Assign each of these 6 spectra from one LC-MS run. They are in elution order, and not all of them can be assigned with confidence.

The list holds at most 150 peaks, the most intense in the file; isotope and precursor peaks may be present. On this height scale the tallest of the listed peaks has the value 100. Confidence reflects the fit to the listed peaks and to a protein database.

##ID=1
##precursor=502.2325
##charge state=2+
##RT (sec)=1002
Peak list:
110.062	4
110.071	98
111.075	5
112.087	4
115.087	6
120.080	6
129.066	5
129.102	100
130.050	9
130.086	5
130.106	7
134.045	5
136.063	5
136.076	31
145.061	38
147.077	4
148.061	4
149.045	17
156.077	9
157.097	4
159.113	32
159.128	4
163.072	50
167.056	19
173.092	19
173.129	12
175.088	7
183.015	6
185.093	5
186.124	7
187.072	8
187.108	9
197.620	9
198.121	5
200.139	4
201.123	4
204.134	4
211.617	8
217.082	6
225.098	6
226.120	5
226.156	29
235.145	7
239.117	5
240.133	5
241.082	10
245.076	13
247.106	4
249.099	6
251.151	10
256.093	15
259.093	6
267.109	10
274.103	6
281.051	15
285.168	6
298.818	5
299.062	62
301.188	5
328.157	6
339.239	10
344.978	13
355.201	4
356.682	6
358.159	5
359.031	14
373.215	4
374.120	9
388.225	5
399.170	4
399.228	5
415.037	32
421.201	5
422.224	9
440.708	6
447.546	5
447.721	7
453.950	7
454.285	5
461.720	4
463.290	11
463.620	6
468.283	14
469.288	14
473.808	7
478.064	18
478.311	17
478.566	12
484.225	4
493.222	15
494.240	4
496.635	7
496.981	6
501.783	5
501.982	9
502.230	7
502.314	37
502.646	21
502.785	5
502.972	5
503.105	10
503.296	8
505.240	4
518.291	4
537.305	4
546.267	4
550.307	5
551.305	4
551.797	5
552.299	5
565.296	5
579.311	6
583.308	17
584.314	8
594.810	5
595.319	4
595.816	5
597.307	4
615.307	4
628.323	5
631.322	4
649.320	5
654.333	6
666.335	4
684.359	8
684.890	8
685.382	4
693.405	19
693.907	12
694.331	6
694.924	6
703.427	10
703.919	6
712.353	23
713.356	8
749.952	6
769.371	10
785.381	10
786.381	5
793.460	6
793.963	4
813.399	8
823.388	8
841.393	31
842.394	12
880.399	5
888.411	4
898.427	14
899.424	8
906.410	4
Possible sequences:
- PKIEDEEGS - 95%
Modified residues: none
Chemical formula: C41H66N10O19
Precursor mass error: -0.1 ppm
Species: Homo sapiens
Neutral mass: 1002.450 Da
What each peak is:
145.06	y2-18
163.07	y2
226.16	b2
274.10	y3-18
339.24	b3
356.68	b6^2+
358.16	internal IED
374.12	internal EDE
421.20	b7^2+
440.71	b8-18^2+
468.28	b4
502.23	prec^2+
565.30	b5-18
583.31	b5
584.31	b5 isotope
684.36	a6
712.35	b6
713.36	b6 isotope
813.40	a7
823.39	b7-18
841.39	b7
842.39	b7 isotope
880.40	b8-18
906.41	y8

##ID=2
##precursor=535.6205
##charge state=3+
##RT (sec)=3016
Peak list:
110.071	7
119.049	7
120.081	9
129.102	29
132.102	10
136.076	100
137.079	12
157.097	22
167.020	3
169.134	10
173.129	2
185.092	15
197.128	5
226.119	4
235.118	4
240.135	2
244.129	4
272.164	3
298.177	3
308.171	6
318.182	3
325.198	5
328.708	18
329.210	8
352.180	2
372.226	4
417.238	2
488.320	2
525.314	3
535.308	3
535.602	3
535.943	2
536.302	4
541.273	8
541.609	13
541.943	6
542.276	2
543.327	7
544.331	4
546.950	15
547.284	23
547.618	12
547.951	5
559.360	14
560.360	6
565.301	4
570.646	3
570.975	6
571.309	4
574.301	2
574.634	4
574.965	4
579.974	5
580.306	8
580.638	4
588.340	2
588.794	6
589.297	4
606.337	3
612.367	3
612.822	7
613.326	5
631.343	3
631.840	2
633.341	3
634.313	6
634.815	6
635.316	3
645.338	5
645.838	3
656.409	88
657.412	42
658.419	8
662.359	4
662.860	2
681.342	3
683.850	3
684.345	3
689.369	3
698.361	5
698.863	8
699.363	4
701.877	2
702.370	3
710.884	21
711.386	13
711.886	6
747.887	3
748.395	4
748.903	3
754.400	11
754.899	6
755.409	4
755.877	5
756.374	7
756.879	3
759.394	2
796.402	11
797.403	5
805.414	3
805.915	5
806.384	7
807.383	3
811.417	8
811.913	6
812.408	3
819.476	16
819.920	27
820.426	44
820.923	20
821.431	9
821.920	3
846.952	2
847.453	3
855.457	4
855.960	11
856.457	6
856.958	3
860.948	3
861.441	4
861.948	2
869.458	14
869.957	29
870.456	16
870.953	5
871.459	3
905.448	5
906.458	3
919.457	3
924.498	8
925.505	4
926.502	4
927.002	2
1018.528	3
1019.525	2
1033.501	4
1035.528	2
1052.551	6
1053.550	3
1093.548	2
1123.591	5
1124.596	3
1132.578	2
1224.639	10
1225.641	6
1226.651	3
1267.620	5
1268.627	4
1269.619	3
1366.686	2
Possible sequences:
- PSPVTAQKYRCELL - 99%
Modified residues: none
Chemical formula: C71H117N19O21S
Precursor mass error: +0.3 ppm
Species: Homo sapiens
Neutral mass: 1603.840 Da
What each peak is:
132.10	y1
136.08	immonium Y
137.08	immonium Y isotope
157.10	a2
185.09	b2
298.18	internal PVT
308.17	y5-18^2+
612.82	y10^2+
613.33	y10^2+ isotope
633.34	y5
662.36	y11^2+
662.86	y11^2+ isotope
701.88	y12-18^2+
702.37	y12-17^2+
710.88	y12^2+
711.39	y12^2+ isotope
711.89	y12^2+ 2nd isotope
754.40	y13^2+
754.90	y13^2+ isotope
796.40	y6
797.40	y6 isotope
924.50	y7
925.51	y7 isotope
926.50	y7 2nd isotope
1035.53	y8-17
1052.55	y8
1053.55	y8 isotope
1123.59	y9
1124.60	y9 isotope
1224.64	y10
1225.64	y10 isotope
1226.65	y10 2nd isotope
Likely interfering peptide: KDKPHNIFKRDGSDVIYPARISL (5+), giving b2 244.13, b3 372.23, y4 488.32, y5 559.36, b5 606.34, y6 656.41, y7 819.48

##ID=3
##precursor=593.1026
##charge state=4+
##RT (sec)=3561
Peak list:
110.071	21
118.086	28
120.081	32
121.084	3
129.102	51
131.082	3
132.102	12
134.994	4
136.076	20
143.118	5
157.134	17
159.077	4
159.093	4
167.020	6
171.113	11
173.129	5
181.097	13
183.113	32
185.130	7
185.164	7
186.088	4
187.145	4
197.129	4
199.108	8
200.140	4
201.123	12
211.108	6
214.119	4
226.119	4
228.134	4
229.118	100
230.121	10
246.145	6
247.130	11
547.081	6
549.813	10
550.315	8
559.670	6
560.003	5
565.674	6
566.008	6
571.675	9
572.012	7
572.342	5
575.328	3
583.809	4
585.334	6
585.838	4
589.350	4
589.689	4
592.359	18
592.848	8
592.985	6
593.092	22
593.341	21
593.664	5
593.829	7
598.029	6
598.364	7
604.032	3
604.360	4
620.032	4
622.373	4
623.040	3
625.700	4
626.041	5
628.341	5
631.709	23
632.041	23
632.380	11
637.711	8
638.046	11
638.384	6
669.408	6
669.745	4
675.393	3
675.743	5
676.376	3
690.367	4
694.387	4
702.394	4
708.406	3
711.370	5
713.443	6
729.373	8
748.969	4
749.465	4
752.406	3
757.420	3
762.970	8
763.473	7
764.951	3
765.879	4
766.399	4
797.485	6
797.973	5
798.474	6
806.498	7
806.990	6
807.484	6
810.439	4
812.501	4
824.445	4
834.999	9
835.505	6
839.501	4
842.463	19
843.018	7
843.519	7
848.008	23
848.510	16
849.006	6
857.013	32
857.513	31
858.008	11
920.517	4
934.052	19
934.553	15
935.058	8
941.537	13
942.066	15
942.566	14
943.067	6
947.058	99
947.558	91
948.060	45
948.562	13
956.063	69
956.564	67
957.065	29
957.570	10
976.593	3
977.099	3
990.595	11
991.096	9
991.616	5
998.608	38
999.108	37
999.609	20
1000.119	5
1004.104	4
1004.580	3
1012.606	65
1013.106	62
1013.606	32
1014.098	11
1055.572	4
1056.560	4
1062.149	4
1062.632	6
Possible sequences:
- ALIVRYTRKVPQVSTPTLVEV - 95%
Modified residues: none
Chemical formula: C108H185N29O30
Precursor mass error: -1.2 ppm
Species: Bos taurus
Neutral mass: 2368.381 Da
What each peak is:
118.09	y1
136.08	immonium Y
157.13	a2
171.11	internal TP-28
181.10	internal TP-18
185.13	b2
197.13	internal VP
199.11	internal TP
200.14	internal QV-28
226.12	internal PQ
228.13	internal QV
229.12	y2-18
230.12	y2-18 isotope
247.13	y2
571.68	b15^3+
572.01	b15^3+ isotope
572.34	b15^3+ 2nd isotope
604.03	b16^3+
637.71	b17^3+
638.05	b17^3+ isotope
638.38	b17^3+ 2nd isotope
675.39	b18^3+
713.44	b12^2+
762.97	b13^2+
763.47	b13^2+ isotope
797.49	b14-18^2+
797.97	b14-17^2+
798.47	b14-17^2+ isotope
806.50	b14^2+
848.01	b15-18^2+
848.51	b15-18^2+ isotope
849.01	b15-18^2+ 2nd isotope
857.01	b15^2+
857.51	b15^2+ isotope
858.01	b15^2+ 2nd isotope
947.06	b17-18^2+
947.56	b17-18^2+ isotope
948.06	b17-18^2+ 2nd isotope
948.56	b17-18^2+ 3rd isotope
956.06	b17^2+
956.56	b17^2+ isotope
957.07	b17^2+ 2nd isotope
957.57	b17^2+ 3rd isotope
1004.10	b18-17^2+
1012.61	b18^2+
1013.11	b18^2+ isotope
1013.61	b18^2+ 2nd isotope
1055.57	y10-17
1062.15	b19^2+

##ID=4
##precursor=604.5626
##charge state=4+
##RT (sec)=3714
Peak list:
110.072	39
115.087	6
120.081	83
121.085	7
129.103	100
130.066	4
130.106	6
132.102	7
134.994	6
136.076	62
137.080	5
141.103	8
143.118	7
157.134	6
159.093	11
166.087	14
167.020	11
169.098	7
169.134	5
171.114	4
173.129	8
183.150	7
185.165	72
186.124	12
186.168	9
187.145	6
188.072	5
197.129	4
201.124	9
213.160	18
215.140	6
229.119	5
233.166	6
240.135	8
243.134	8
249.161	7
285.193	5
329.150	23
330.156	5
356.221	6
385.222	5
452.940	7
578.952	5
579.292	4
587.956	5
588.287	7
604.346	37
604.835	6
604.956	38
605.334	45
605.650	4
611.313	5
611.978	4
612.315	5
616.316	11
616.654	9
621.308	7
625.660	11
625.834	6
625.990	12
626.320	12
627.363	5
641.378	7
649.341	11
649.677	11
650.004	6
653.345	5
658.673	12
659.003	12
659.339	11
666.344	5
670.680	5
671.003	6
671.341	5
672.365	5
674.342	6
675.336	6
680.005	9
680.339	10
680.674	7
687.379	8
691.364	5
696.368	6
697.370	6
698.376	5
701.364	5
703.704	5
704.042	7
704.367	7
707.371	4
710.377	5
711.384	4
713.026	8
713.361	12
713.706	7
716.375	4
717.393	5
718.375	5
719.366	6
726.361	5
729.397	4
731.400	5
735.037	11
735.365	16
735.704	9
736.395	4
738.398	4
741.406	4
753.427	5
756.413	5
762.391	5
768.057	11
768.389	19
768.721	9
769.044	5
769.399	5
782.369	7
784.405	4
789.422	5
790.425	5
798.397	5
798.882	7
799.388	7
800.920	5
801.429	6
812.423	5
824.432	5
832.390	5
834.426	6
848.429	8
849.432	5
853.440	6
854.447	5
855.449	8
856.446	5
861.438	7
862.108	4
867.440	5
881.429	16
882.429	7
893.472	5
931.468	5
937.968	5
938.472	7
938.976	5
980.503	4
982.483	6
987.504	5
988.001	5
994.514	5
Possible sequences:
- IVGRNFGSYVTHETKHFIYF - 95%
Modified residues: none
Chemical formula: C115H163N29O29
Precursor mass error: +1.7 ppm
Neutral mass: 2414.221 Da
What each peak is:
110.07	immonium H
120.08	immonium F
121.09	immonium F isotope
136.08	immonium Y
137.08	immonium Y isotope
166.09	y1
185.17	a2
186.17	a2 isotope
213.16	b2
329.15	y2
330.16	y2 isotope
611.31	y9^2+
658.67	b17^3+
659.00	b17^3+ isotope
659.34	b17^3+ 2nd isotope
666.34	b12^2+
696.37	b18^3+
726.36	y5
735.04	y18^3+
768.06	y19^3+
768.39	y19^3+ isotope
768.72	y19^3+ 2nd isotope
938.47	y15^2+
938.98	y15^2+ isotope
987.50	b17^2+
988.00	b17^2+ isotope
994.51	b9

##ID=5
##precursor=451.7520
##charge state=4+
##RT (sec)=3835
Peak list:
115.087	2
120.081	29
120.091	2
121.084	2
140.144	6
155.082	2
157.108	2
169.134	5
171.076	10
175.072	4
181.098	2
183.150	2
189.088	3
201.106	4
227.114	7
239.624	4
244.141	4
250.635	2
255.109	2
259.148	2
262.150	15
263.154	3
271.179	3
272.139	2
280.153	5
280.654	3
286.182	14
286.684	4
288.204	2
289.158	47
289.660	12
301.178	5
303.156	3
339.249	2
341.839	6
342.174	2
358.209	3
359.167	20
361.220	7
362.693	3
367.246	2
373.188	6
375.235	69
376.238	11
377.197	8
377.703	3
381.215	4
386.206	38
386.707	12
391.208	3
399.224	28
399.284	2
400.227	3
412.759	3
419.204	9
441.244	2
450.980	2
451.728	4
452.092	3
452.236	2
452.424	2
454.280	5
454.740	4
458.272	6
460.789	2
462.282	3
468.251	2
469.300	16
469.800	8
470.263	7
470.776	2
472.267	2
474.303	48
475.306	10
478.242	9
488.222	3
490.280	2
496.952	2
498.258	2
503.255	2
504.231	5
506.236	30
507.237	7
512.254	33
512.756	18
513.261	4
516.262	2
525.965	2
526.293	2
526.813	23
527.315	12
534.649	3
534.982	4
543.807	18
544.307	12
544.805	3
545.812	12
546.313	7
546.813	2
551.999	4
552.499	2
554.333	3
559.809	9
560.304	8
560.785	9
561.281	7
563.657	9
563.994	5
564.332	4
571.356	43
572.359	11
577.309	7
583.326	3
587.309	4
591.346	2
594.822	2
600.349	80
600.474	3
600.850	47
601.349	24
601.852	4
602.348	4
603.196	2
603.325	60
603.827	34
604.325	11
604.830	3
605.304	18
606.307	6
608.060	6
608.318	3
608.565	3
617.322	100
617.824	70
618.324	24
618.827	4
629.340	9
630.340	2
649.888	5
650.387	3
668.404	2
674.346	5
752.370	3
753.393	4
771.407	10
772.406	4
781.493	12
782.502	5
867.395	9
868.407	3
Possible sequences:
- DSRFVFDRPLPVSRL - 99%
Modified residues: none
Chemical formula: C82H130N24O22
Precursor mass error: -0.1 ppm
Species: Homo sapiens
Neutral mass: 1802.979 Da
What each peak is:
120.08	immonium F
121.08	immonium F isotope
175.07	a2
244.14	internal SR
271.18	y2-17
286.18	y5^2+
286.68	y5^2+ isotope
288.20	y2
303.16	b5^2+
341.84	b8^3+
342.17	b8^3+ isotope
358.21	y3-17
359.17	b3
367.25	internal RPL
375.24	y3
376.24	y3 isotope
391.21	internal SRF
419.20	internal FDR
460.79	y8-17^2+
469.30	y8^2+
469.80	y8^2+ isotope
474.30	y4
475.31	y4 isotope
478.24	a4
488.22	b4-18
490.28	internal SRFV
506.24	b4
507.24	b4 isotope
512.25	b8^2+
512.76	b8^2+ isotope
513.26	b8^2+ 2nd isotope
526.81	y9^2+
527.32	y9^2+ isotope
534.65	y13^3+
534.98	y13^3+ isotope
554.33	y5-17
560.79	b9^2+
561.28	b9^2+ isotope
563.66	y14^3+
563.99	y14^3+ isotope
564.33	y14^3+ 2nd isotope
571.36	y5
572.36	y5 isotope
577.31	a5
591.35	y10-18^2+
600.35	y10^2+
600.85	y10^2+ isotope
601.35	y10^2+ 2nd isotope
601.85	y10^2+ 3rd isotope
605.30	b5
606.31	b5 isotope
608.32	b10-18^2+
617.32	b10^2+
617.82	b10^2+ isotope
618.32	b10^2+ 2nd isotope
618.83	b10^2+ 3rd isotope
649.89	y11^2+
650.39	y11^2+ isotope
752.37	b6
781.49	y7
782.50	y7 isotope
867.40	b7

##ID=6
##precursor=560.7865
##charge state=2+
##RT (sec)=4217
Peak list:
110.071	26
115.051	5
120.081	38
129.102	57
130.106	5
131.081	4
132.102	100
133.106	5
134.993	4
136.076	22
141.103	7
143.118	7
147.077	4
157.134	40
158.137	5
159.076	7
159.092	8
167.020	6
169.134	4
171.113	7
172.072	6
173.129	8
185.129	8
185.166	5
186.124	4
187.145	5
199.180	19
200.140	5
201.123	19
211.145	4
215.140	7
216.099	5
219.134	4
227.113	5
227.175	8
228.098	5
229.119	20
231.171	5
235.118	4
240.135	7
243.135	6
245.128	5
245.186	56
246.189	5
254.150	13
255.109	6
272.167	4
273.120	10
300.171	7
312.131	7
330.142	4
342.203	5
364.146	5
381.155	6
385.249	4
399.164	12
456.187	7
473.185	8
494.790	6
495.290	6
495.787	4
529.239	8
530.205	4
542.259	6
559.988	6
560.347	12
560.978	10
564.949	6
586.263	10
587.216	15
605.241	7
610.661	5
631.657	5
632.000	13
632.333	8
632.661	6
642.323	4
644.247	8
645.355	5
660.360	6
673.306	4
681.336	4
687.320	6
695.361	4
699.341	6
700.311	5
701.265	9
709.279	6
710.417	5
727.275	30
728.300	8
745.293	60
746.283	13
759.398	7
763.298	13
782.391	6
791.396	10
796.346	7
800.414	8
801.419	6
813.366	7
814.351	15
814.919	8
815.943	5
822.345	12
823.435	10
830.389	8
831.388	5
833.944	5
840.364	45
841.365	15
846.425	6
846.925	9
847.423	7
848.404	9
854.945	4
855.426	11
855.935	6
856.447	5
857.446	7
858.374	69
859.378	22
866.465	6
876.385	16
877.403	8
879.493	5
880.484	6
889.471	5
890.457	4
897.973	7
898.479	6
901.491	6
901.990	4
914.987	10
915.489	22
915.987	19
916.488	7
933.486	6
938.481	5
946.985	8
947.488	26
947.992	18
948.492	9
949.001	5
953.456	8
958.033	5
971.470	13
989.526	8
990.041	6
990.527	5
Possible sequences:
- GGGTGSGMGTLLI - 50%
- GGGTGSGMGTLLL - 50%
Leucine and isoleucine cannot be told apart here.
Neutral mass: 1119.558 Da
What each peak is for the leading candidate:
115.05	b2
132.10	y1
133.11	y1 isotope
172.07	b3
216.10	internal GGT
227.18	y2-18
245.19	y2
246.19	y2 isotope
255.11	b4-18
273.12	b4
312.13	b5-18
330.14	b5
399.16	b6-18
456.19	b7-18
605.24	b8
644.25	b9-18
745.29	b10-18
763.30	b10
858.37	b11-18
859.38	b11-18 isotope
876.39	b11
971.47	b12-18

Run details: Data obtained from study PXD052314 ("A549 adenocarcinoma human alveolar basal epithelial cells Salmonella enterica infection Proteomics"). The study's record names Escherichia coli and Homo sapiens. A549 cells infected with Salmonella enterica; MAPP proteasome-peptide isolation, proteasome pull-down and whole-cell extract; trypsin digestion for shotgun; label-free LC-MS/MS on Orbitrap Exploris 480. Experimental condition: strain: A549; material: cells. These peptides were analyzed without prior protease digestion. Fragmentation was carried out by HCD, with Orbitrap Exploris 480 as the instrument.